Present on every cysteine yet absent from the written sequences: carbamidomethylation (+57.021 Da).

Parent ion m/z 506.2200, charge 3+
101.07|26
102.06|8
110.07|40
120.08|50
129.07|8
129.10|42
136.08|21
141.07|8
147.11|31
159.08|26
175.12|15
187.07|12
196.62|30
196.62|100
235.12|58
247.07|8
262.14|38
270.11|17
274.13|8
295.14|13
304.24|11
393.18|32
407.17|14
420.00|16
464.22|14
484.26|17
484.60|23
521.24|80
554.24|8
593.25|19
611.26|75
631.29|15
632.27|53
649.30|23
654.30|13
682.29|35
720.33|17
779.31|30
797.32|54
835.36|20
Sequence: HPGDFGADAQGAMN(deam)K
Confidence: very strong
Runners-up: none found
Mods: deamidation on N14 | Chemical formula: C63H93N19O23S | Precursor mass error: -2.0 ppm | Cleavages seen: 12 of 14 | Source protein: Myoglobin (MB, P02144) | Protein's organism: Homo sapiens | Measured neutral mass: 1515.638 Da | Order taken from the database: H1-P2, G3-D4
Peak labels:
- 101.07: imm(Q)
- 110.07: imm(H)
- 120.08: imm(F)
- 129.07: int GA
- 129.10: y1-H2O
- 147.11: y1
- 159.08: int AD-CO
- 187.07: int AD
- 235.12: b2
- 247.07: int MN(deam)
- 262.14: y2
- 270.11: int PGD
- 274.13: b3-H2O
- 393.18: y3
- 407.17: b4
- 464.22: y4
- 521.24: y5
- 554.24: b5
- 593.25: b6-H2O
- 611.26: b6
- 632.27: y6-NH3
- 649.30: y6
- 654.30: a7
- 682.29: b7
- 720.33: y7
- 779.31: b8-H2O
- 797.32: b8
- 835.36: y8

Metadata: This one is from Homo sapiens. Digestion protease: trypsin. Peptide fragmentation: HCD.